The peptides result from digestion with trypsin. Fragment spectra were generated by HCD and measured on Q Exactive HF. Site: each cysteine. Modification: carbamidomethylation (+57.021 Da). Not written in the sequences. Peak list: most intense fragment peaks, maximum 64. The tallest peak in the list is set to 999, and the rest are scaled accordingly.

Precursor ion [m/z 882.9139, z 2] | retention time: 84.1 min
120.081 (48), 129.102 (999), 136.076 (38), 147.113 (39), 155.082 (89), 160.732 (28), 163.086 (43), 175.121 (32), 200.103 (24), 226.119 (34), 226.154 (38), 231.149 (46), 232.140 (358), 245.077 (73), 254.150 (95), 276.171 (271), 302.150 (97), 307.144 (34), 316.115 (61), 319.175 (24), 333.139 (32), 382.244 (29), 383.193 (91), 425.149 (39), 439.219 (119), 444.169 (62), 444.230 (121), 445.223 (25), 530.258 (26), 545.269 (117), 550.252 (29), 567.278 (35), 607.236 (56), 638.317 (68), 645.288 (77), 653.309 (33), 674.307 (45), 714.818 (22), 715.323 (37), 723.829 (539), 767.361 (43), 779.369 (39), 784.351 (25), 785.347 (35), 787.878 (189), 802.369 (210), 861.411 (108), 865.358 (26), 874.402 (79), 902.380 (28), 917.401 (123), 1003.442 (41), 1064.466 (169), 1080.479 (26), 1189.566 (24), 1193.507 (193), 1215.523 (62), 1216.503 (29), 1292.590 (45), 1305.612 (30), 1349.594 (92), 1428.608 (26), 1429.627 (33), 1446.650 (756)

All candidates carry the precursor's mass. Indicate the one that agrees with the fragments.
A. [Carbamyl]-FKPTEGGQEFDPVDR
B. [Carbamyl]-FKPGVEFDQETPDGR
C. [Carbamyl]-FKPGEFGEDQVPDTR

B, that is, [Carbamyl]-FKPGVEFDQETPDGR.

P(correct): 0.90
What each peak is: 120.081 is imm. F, 155.082 is internal PG, 163.086 is a_1, 175.121 is y_1, 226.154 is internal KP, 232.140 is y_2, 254.150 is internal PGV, 302.150 is b_2-NH3, 319.175 is b_2, 382.244 is internal KPGV, 383.193 is internal PGVE, 530.258 is internal PGVEF, 545.269 is y_5, 645.288 is internal PGVEFD, 674.307 is y_6, 714.818 is y_13-H2O++, 715.323 is y_13-NH3++, 723.829 is y_13++, 779.369 is y_14-NH3++, 784.351 is y_7-H2O, 785.347 is y_7-NH3, 787.878 is y_14++, 802.369 is y_7, 874.402 is precursor-NH3++, 917.401 is y_8, 1064.466 is y_9, 1193.507 is y_10, 1292.590 is y_11, 1349.594 is y_12, 1429.627 is y_13-NH3, 1446.650 is y_13